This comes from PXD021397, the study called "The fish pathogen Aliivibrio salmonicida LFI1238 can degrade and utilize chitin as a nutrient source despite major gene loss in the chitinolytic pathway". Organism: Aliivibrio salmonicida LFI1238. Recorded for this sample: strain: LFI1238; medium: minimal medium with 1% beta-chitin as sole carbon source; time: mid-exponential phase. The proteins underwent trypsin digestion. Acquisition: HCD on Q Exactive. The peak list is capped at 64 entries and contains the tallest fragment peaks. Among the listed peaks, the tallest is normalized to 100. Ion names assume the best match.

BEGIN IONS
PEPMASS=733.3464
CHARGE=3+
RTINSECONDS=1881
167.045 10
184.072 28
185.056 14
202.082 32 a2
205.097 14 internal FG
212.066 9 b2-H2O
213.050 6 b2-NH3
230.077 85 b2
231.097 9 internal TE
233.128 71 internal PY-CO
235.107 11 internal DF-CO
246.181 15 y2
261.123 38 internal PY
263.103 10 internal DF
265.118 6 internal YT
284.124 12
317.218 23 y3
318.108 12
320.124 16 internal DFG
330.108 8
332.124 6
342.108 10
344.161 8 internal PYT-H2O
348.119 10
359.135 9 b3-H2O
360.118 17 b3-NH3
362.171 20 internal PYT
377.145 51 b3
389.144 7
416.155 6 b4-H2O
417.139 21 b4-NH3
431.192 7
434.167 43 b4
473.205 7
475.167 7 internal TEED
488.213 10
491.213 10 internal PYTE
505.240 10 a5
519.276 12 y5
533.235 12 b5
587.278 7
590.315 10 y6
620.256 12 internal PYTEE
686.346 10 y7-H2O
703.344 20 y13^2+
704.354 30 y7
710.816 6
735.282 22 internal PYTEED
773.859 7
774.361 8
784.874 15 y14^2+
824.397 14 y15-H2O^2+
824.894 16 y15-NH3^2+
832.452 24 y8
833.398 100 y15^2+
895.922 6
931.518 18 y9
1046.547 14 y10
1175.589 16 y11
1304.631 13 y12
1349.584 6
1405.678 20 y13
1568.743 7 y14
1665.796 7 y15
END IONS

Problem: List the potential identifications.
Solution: NDFGVPYTEEDVKNASDAVK (99%)

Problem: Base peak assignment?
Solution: mz=833.398; ion=y15^2+; description=the last 15 residues (PYTEEDVKNASDAVK), charge 2+

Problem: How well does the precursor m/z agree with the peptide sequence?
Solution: The error is -0.1 ppm relative to the theoretical m/z of 733.3464.

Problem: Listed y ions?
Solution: y2, y3, y5, y6, y7, y8, y9, y10, y11, y12, y13, y14 and y15.